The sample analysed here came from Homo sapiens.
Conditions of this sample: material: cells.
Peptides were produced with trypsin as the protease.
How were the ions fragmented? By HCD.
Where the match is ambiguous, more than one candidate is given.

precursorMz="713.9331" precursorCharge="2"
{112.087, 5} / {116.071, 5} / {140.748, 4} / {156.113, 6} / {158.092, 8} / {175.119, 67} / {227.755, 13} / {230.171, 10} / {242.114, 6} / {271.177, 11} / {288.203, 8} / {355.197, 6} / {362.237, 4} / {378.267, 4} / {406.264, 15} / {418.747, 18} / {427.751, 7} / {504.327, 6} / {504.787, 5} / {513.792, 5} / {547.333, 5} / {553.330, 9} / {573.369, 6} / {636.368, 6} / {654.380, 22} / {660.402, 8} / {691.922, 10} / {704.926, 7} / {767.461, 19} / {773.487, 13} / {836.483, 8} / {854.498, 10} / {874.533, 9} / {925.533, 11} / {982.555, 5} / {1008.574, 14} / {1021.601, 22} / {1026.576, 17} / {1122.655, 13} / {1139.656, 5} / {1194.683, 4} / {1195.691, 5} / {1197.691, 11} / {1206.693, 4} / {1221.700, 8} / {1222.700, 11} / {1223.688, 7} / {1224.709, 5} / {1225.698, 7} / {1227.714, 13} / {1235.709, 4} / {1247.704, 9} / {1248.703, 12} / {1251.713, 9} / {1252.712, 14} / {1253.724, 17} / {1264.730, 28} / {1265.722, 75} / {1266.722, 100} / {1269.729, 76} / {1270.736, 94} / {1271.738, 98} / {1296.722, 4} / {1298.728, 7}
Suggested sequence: (tmtpro)-TFTLSATLLR 0.99
PTMs: a TMTpro tag on the N-terminus | Elemental formula: C59[13C]7H112N14[15N]2O18 | Calculated mass: 1425.8516 Da | Share of listed intensity explained: 29% | Bonds covered: 9 of 9 | From protein: Zinc finger protein 629 (ZNF629, Q9UEG4) | Position in protein: 382-391 | Neutral mass: 1425.852 Da
Assignments:
mz,ion
112.087,immonium R-NH3
158.092,y1-NH3+
175.119,y1+
271.177,y2-NH3+
288.203,y2+
378.267,a1+
406.264,b1+
553.330,b2+
573.369,y5+
636.368,b3-H2O+
654.380,b3+
660.402,y6+
704.926,precursor-H2O++
767.461,b4+
773.487,y7+
836.483,b5-H2O+
854.498,b5+
874.533,y8+
925.533,b6+
1008.574,b7-H2O+
1021.601,y9+
1026.576,b7+
1139.656,b8+